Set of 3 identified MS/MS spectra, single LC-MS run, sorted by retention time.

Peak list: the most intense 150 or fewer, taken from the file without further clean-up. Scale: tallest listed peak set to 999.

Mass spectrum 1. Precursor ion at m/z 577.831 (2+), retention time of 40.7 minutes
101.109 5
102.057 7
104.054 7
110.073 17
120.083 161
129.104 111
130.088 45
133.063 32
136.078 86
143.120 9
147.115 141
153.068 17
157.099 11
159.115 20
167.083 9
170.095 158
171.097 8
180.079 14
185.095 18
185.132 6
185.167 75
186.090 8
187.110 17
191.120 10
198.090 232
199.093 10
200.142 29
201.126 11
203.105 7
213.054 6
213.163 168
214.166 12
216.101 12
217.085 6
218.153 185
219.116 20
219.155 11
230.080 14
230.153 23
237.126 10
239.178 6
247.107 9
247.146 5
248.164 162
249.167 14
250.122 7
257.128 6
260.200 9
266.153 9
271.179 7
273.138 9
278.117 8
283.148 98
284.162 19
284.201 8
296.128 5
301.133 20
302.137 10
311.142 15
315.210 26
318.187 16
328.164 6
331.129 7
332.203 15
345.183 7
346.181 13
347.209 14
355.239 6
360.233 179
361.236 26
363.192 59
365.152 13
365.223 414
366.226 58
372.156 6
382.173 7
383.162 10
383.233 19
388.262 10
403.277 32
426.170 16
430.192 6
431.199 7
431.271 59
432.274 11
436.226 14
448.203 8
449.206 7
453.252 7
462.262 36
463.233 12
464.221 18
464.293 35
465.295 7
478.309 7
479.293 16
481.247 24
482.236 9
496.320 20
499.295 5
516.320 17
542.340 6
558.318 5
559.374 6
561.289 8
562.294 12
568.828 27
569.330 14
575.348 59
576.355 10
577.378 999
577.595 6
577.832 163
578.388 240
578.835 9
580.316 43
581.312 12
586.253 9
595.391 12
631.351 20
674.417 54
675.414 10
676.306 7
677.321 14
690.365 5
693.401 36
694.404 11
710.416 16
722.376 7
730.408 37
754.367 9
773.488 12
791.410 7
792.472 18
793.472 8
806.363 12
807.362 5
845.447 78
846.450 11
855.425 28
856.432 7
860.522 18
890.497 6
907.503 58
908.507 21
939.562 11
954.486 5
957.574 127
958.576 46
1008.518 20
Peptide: QS(-18.01)PSVVLVDTK (strong)
Mods: dehydration on S2 | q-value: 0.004 | Species: Carnobacterium maltaromaticum
Annotated peaks: 147.115 y1 | 248.164 y2 | 363.192 y3 | 462.262 y4 | 575.348 y5 | 674.417 y6 | 773.488 y7 | 860.522 y8 | 957.574 y9 | 479.293 y9^2 | 198.090 b2 | 382.173 b4 | 481.247 b5 | 580.316 b6 | 693.401 b7 | 792.472 b8 | 907.503 b9 | 129.104 y1-H2O | 130.088 y1-NH3 | 230.153 y2-H2O | 345.183 y3-H2O | 558.318 y5-NH3 | 939.562 y9-H2O | 180.079 b2-H2O | 278.117 b3-NH3 | 365.152 b4-NH3 | 463.233 b5-H2O | 464.221 b5-NH3 | 170.095 a2 | 453.252 a5 | 568.828 precursor-H2O^2 | 577.832 precursor^2 | 266.153 int PSV-H2O | 284.162 int PSV | 383.233 int PSVV | 496.320 int PSVVL | 595.391 int PSVVLV | 101.109 Imm-K | 171.097 a2 isotope | 199.093 b2 isotope | 249.167 y2 isotope | 569.330 precursor-H2O^2 isotope | 576.355 y5 isotope | 675.414 y6 isotope | 694.404 b7 isotope | 793.472 b8 isotope | 908.507 b9 isotope | 958.576 y9 isotope

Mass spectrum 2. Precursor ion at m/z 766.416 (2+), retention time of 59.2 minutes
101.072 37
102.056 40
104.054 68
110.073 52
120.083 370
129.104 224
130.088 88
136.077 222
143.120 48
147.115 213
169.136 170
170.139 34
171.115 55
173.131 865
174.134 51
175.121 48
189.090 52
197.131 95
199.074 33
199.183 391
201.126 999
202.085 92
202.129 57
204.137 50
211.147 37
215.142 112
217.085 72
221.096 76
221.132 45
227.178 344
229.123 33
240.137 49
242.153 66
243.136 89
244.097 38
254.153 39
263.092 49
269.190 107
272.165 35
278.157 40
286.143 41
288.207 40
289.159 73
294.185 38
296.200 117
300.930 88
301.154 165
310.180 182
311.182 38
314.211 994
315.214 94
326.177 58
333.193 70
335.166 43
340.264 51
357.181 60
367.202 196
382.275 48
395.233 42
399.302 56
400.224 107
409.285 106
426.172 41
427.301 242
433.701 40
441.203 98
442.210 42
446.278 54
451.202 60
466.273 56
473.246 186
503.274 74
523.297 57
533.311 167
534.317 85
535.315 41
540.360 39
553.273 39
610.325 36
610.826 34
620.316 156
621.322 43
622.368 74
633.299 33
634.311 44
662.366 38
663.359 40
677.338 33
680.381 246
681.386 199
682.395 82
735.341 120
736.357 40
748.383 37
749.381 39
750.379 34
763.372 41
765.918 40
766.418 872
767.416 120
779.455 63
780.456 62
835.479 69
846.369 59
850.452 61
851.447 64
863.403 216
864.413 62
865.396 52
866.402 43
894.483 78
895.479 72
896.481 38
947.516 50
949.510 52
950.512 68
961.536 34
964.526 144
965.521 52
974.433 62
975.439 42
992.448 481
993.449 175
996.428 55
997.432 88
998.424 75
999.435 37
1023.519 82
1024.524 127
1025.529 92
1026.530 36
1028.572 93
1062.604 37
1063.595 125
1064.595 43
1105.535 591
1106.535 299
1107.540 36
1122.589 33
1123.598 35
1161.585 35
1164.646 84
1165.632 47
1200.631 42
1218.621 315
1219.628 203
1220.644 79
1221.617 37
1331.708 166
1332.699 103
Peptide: SILLLEQDFYYK (very strong)
Mods: none | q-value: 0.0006
Annotated peaks: 147.115 y1 | 310.180 y2 | 473.246 y3 | 620.316 y4 | 735.341 y5 | 863.403 y6 | 992.448 y7 | 1105.535 y8 | 553.273 y8^2 | 1218.621 y9 | 1331.708 y10 | 201.126 b2 | 314.211 b3 | 427.301 b4 | 129.104 y1-H2O | 130.088 y1-NH3 | 974.433 y7-H2O | 296.200 b3-H2O | 409.285 b4-H2O | 173.131 a2 | 399.302 a4 | 766.418 precursor^2 | 199.183 int IL-CO | 215.142 int LE-CO | 227.178 int IL | 243.136 int LE | 244.097 int QD | 340.264 int ILL | 426.172 int DFY | 101.072 Imm-Q | 102.056 Imm-E | 120.083 Imm-F | 136.077 Imm-Y | 174.134 a2 isotope | 202.129 b2 isotope | 311.182 y2 isotope | 315.214 b3 isotope | 621.322 y4 isotope | 864.413 y6 isotope | 975.439 y7-H2O isotope | 993.449 y7 isotope | 1106.535 y8 isotope | 1107.540 y8 2nd isotope | 1219.628 y9 isotope

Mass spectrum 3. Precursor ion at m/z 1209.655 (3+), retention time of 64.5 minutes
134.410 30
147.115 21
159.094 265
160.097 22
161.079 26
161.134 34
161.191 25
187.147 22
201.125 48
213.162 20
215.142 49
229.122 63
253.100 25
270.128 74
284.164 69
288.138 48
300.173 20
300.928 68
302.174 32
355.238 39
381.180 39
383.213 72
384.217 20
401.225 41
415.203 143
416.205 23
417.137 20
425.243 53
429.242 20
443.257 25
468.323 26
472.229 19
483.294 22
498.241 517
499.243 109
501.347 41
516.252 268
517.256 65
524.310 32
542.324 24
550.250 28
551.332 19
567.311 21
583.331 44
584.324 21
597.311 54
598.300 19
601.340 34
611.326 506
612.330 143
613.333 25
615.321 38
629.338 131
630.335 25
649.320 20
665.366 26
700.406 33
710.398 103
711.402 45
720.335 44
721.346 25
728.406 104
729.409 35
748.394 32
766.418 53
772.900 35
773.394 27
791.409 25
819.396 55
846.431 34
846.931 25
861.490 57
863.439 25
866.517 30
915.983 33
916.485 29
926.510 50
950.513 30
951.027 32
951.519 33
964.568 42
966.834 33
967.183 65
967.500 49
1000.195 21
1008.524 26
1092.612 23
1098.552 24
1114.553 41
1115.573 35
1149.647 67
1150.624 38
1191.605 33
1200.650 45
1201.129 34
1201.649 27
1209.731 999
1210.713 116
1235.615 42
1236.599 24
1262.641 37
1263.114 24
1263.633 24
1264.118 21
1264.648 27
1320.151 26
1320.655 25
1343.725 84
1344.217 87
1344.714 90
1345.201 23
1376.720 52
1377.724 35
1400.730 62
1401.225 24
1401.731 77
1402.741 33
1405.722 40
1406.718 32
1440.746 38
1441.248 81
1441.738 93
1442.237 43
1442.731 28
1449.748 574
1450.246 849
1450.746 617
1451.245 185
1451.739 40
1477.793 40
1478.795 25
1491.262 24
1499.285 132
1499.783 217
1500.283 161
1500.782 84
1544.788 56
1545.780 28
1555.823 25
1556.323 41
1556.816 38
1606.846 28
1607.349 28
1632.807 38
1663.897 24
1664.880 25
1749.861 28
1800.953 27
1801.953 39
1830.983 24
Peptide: DLWTIVPDGTQGNTITLHWTNIGGAGGSYVQLIK as its M+1 isotope (strong)
Mods: none | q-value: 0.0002 | Species: Carnobacterium maltaromaticum
Annotated peaks: 147.115 y1 | 187.147 y3^2 | 501.347 y4 | 964.568 y9 | 1092.612 y11 | 1149.647 y12 | 1477.793 y15 | 1663.897 y16 | 1800.953 y17 | 1200.650 y23^2 | 1343.725 y26^2 | 1449.748 y28^2 | 1499.285 y29^2 | 1555.823 y30^2 | 229.122 b2 | 415.203 b3 | 516.252 b4 | 629.338 b5 | 728.406 b6 | 1098.552 b10 | 1440.746 y28-H2O^2 | 1441.248 y28-NH3^2 | 498.241 b4-H2O | 611.326 b5-H2O | 710.398 b6-H2O | 201.125 a2 | 601.340 a5 | 700.406 a6 | 213.162 int IV | 215.142 int TI | 270.128 int WT-H2O | 288.138 int WT | 300.173 int LW | 355.238 int QLI | 383.213 int LWT-H2O | 401.225 int LWT | 425.243 int IVPD | 159.094 Imm-W | 160.097 Imm-W isotope | 384.217 int LWT-H2O isotope | 416.205 b3 isotope | 499.243 b4-H2O isotope | 517.256 b4 isotope | 612.330 b5-H2O isotope | 613.333 b5-H2O 2nd isotope | 711.402 b6-H2O isotope | 729.409 b6 isotope | 1344.217 y26^2 isotope | 1344.714 y26^2 2nd isotope | 1441.738 y28-NH3^2 isotope | 1442.237 y28-NH3^2 2nd isotope | 1442.731 y28-NH3^2 3rd isotope | 1450.246 y28^2 isotope | 1450.746 y28^2 2nd isotope | 1451.245 y28^2 3rd isotope | 1478.795 y15 isotope | 1499.783 y29^2 isotope | 1500.283 y29^2 2nd isotope | 1500.782 y29^2 3rd isotope | 1556.323 y30^2 isotope | 1556.816 y30^2 2nd isotope | 1801.953 y17 isotope

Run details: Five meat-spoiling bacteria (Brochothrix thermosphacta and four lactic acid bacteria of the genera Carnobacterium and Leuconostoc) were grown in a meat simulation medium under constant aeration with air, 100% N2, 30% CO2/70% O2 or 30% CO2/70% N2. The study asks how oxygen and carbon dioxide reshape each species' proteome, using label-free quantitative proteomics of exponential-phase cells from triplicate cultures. Proteins were proteolysed with trypsin. MS2 spectra: HCD, acquired on Q Exactive HF-X.